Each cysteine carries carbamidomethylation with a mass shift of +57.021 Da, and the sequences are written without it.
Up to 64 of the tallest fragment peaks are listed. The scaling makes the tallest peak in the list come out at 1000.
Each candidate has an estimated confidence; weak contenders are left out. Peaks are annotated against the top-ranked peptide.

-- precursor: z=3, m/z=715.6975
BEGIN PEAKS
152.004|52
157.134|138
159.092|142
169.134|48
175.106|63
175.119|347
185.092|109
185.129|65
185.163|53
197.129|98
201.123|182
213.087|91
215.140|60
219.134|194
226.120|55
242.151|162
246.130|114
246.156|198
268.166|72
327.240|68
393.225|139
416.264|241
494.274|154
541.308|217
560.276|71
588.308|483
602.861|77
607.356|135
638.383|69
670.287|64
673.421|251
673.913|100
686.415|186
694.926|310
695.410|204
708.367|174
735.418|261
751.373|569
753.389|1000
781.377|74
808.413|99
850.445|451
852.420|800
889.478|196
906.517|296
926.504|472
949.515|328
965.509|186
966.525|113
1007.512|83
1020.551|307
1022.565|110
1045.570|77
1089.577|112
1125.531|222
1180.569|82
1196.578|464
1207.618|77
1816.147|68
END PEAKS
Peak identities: 157.134: internal LA-CO | 169.134: internal PV-CO | 175.119: y1 | 185.092: internal SP | 185.129: internal LA | 197.129: internal PV | 201.123: internal VT | 213.087: internal PD | 215.140: internal LT | 242.151: internal GLA | 246.156: y2 | 268.166: internal PVA | 416.264: y4 | 541.308: b5 | 588.308: y6 | 751.373: y7 | 753.389: b7 | 850.445: b8 | 852.420: y8 | 949.515: b9 | 965.509: y9 | 1020.551: b10 | 1125.531: y10 | 1180.569: b11 | 1196.578: y11
Leading candidate: RSPVTPDPVACLTYGDGLAR
Confidence in the match: 0.99
Elemental formula: C92H149N27O30S
Precursor mass error: +1.0 ppm
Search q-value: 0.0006
Protein match: Sigma factor AlgU regulatory protein MucB (mucB, P38108)
Organism: Pseudomonas aeruginosa
Order not fixed by the main ion series: R1-T5, P6-D7, G15-D16, G17-L18

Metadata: The sample material stems from Pseudomonas aeruginosa BWHPSA046. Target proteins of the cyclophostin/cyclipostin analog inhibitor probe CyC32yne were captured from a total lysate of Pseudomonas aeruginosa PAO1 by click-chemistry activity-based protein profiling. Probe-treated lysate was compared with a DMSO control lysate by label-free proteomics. Sample details: strain: PAO1; material: total cell lysate; extract: streptavidin enrichment of desthiobiotin-clicked proteins. Proteolysis was carried out with trypsin. MS/MS acquired on Q Exactive Plus. Note that fragments of known charge are reported as if singly charged.